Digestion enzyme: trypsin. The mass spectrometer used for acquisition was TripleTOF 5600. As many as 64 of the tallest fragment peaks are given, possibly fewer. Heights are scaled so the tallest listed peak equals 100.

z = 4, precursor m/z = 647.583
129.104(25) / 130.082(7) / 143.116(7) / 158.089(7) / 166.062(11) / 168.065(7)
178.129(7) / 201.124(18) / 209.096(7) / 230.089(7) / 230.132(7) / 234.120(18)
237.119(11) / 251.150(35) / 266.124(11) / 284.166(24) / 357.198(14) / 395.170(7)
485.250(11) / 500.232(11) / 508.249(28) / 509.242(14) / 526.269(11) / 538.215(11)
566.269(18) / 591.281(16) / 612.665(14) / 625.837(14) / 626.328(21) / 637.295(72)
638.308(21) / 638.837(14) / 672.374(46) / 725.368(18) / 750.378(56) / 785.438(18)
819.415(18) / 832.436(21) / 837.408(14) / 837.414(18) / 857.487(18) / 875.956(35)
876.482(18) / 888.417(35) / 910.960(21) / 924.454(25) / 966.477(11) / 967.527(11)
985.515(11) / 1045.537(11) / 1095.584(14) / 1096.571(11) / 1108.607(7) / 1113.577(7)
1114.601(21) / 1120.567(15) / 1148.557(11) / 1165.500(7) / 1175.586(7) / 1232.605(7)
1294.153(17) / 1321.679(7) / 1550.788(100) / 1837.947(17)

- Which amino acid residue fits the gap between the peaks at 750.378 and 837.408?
  It works out to 87.030, which fits serine (S) (residue mass 87.032).

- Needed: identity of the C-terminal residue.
  That is lysine (K).

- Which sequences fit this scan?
  LHQEELSSLTQAHQEALSSLTHK (confident)

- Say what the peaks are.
  129.10 [y1-H2O+], 201.12 [int LS], 251.15 [b2+], 266.12 [int HQ], 284.17 [y5-H2O++], 500.23 [int QEEL], 508.25 [b4+], 625.84 [y11++], 637.30 [b5+], 672.37 [y6+], 725.37 [y13++], 750.38 [b6+], 785.44 [y7+], 819.42 [b7-H2O+], 832.44 [y15++], 837.41 [b7+], 875.96 [y16++], 910.96 [y17-NH3++], 924.45 [b8+], 967.53 [y9-H2O+], 985.52 [y9+], 1095.58 [y10-H2O+], 1096.57 [y10-NH3+], 1113.58 [y10+], 1120.57 [b10-H2O+], 1294.15 [prec++], 1321.68 [y12+], 1550.79 [y14+], 1837.95 [y17+]

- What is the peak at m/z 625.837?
  m/z 625.837 corresponds to y11++, i.e. the last 11 residues (HQEALSSLTHK), charge 2+.

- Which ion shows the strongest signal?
  The signal at m/z 1550.788 corresponds to y14+, namely the last 14 residues (TQAHQEALSSLTHK), charge 1+.